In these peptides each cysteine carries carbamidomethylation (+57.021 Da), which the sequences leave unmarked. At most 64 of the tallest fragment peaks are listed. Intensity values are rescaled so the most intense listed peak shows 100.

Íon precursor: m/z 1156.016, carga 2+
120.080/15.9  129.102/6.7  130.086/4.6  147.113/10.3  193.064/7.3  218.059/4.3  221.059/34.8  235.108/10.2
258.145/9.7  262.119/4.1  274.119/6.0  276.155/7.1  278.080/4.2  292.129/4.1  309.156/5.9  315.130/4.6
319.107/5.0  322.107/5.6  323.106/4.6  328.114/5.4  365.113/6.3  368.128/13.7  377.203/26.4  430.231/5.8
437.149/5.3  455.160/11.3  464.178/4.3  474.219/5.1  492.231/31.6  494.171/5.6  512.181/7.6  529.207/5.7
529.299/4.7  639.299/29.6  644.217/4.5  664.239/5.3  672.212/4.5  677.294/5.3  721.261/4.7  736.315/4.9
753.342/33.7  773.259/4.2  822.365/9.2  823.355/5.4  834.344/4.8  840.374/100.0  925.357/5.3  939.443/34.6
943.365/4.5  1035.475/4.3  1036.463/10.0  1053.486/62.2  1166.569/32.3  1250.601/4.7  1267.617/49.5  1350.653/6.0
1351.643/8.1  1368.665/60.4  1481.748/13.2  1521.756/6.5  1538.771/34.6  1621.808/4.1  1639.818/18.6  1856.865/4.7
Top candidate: GM(+31.99)FSGCTGLTTLNVSNFDTEK
Confidence: 90%
Backbone bonds with an ion: 19 of 20
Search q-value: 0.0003
Observed mass: 2310.017 Da
Explained peaks:
120.080: imm F
129.102: y1-18
130.086: y1-17
147.113: y1
193.064: a2
218.059: internal GC
221.059: b2
235.108: internal FS
258.145: y2-18
262.119: internal NF
274.119: internal FSG-18
276.155: y2
292.129: internal FSG
319.107: internal GCT
368.128: b3
377.203: y3
430.231: internal TTLN
437.149: b4-18
455.160: b4
464.178: internal SNFD
474.219: y4-18
492.231: y4
494.171: b5-18
512.181: b5
639.299: y5
644.217: a6
672.212: b6
736.315: y6-17
753.342: y6
773.259: b7
822.365: y7-18
823.355: y7-17
840.374: y7
925.357: b9-18
939.443: y8
943.365: b9
1035.475: y9-18
1036.463: y9-17
1053.486: y9
1166.569: y10
1250.601: y11-17
1267.617: y11
1350.653: y12-18
1351.643: y12-17
1368.665: y12
1481.748: y13
1521.756: y14-17
1538.771: y14
1621.808: y15-18
1639.818: y15
1856.865: y17

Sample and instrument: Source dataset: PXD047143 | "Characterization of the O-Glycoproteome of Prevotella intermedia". In terms of species, the sample is from Prevotella intermedia ATCC 25611 = DSM 20706. Conditions of this sample: strain: ATCC 25611. Enzyme: trypsin. The peptides were measured on Orbitrap Fusion Lumos.